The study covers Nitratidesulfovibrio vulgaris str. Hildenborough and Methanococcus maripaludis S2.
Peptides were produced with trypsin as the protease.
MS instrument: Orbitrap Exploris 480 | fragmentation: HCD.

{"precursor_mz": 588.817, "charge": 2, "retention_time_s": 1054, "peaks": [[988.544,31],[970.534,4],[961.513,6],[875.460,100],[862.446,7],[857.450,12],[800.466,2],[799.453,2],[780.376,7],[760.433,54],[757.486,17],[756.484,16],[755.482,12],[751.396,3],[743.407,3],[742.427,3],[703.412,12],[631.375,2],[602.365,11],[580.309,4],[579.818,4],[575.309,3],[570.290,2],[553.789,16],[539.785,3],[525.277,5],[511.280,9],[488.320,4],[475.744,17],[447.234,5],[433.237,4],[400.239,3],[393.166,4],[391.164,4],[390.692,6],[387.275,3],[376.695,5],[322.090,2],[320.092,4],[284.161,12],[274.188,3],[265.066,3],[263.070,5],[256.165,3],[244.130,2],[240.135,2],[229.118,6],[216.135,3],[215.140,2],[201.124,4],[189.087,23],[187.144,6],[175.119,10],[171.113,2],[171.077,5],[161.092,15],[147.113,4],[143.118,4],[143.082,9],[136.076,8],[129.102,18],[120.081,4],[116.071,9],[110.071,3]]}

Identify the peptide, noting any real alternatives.
STIDGTNTLVR (99%)

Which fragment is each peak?
161.092 [a2], 171.077 [b2-H2O], 175.119 [y1], 187.144 [internal TI-CO], 189.087 [b2], 201.124 [internal ID-CO], 215.140 [internal TI], 229.118 [internal ID], 274.188 [y2], 284.161 [b3-H2O], 387.275 [y3], 488.320 [y4], 602.365 [y5], 703.412 [y6], 742.427 [y7-H2O], 743.407 [y7-NH3], 760.433 [y7], 857.450 [y8-H2O], 875.460 [y8], 970.534 [y9-H2O], 988.544 [y9]

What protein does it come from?
A-type ATP synthase subunit B (atpB, Q6LYE6, Methanococcus maripaludis), residues 138 to 148.

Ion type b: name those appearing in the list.
b2.

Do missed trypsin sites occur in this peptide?
No, none.